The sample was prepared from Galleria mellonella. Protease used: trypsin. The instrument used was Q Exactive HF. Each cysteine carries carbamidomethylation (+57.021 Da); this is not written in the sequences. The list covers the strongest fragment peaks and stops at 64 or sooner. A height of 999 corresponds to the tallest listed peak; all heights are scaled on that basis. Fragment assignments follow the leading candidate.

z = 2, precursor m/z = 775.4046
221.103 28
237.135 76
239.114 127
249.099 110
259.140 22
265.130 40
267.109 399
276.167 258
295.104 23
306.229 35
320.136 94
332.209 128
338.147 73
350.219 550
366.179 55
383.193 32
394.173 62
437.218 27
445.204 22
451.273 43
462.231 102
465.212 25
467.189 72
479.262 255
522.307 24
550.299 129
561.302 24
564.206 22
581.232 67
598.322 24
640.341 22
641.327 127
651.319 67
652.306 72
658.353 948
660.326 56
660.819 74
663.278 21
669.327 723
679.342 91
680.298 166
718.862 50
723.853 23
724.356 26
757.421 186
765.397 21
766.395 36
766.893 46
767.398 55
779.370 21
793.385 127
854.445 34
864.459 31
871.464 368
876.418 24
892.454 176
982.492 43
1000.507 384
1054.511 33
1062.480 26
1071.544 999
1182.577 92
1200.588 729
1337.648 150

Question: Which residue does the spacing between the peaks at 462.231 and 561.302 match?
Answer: Delta = 99.071; match: valine (V) (residue mass 99.068).

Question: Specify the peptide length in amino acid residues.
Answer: 14 amino acid residues.

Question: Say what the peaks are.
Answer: 237.14 int(VH), 239.11 int(HE-CO), 249.10 int(HE-H2O), 259.14 y2-NH3, 267.11 int(HE), 276.17 y2, 320.14 int(HEA-H2O), 332.21 b3-H2O, 338.15 int(HEA), 350.22 b3, 366.18 int(VHE), 383.19 int(PVGE), 437.22 int(VHEA), 445.20 y4-NH3, 462.23 y4, 467.19 int(HEAE), 479.26 b4, 522.31 a5, 550.30 b5, 561.30 y5, 640.34 y6-H2O, 641.33 y6-NH3, 658.35 y6, 660.33 y12-H2O(2+), 660.82 y12-NH3(2+), 669.33 y12(2+), 679.34 b6, 718.86 y13(2+), 757.42 y7, 766.40 precursor-H2O(2+), 766.89 precursor-NH3(2+), 767.40 precursor-NH3(2+) isotope, 793.39 b7, 854.45 y8-NH3, 864.46 a8, 871.46 y8, 892.45 b8, 982.49 y9-H2O, 1000.51 y9, 1054.51 y10-NH3, 1071.54 y10, 1182.58 y11-H2O, 1200.59 y11, 1337.65 y12

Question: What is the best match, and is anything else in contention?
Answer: LVHEAENVPVGETR
Match confidence: secure, 99%
Other possibilities: nothing close